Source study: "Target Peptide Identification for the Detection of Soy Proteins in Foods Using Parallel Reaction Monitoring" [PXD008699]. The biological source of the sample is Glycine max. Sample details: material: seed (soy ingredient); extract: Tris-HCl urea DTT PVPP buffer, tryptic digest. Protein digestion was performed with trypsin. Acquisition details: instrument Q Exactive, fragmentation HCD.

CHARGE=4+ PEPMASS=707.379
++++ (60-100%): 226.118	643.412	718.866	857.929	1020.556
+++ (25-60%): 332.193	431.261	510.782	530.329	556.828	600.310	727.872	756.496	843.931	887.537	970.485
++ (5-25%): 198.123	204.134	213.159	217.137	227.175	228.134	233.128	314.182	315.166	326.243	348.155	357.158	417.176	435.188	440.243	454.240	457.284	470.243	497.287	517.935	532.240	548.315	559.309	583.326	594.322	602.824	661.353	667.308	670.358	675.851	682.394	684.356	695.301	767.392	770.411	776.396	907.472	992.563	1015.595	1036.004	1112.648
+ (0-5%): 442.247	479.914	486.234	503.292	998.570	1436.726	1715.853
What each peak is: 204.134 (y2 +GK) | 332.193 (y3 +Q) | 431.261 (y4 +V) | 530.329 (y5 +V) | 643.412 (y6 +I) | 756.496 (y7 +I) | 887.537 (y8 +M) | 1015.595 (y9 +Q) | 1112.648 (y10 +P) | 556.828 (y10^2+) | 600.310 (b5) | 770.411 (b7 +GL) | 907.472 (b8 +H) | 454.240 (b8^2+) | 1020.556 (b9 +L) | 510.782 (b9^2+) | 559.309 (b10^2+ +P) | 602.824 (b11^2+ +S) | 684.356 (b12^2+ +Y) | 727.872 (b13^2+ +S) | 776.396 (b14^2+ +P) | 517.935 (b14^3+) | 857.929 (b15^2+ +Y) | 970.485 (b17^2+ +PQ) | 1036.004 (b18^2+ +M) | 314.182 (y3-H2O) | 315.166 (y3-NH3) | 998.570 (y9-NH3) | 548.315 (y10-NH3^2+) | 1436.726 (b13-H2O) | 718.866 (b13-H2O^2+) | 767.392 (b14-H2O^2+) | 992.563 (a9) | 198.123 (internal-PQ-CO) | 213.159 (internal-IV) | 226.118 (internal-PQ) | 227.175 (internal-II) | 228.134 (internal-LN) | 326.243 (internal-IIV) | 348.155 (internal-PSY) | 357.158 (internal-PQM) | 435.188 (internal-PSYS) | 457.284 (internal-MIIV) | 470.243 (internal-PQMI) | 486.234 (internal-PYPQ) | 532.240 (internal-PSYSP) | 583.326 (internal-PQMII) | 682.394 (internal-PQMIIV) | 695.301 (internal-PSYSPY)
Candidates, best first:
* TLNRN(deam)GLHLPSYSPYPQMIIVVQGK [strong]
* TLN(deam)RNGLHLPSYSPYPQMIIVVQGK [very weak]
Too few site-determining ions to place the modification firmly.
Modified residues: deamidation on N5 | Intensity explained: 89% | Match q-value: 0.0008 | Protein: Cupin type-1 domain-containing protein (GLYMA_13G123500, A0A0R0GMV1) | Precursor neutral mass: 2825.487 Da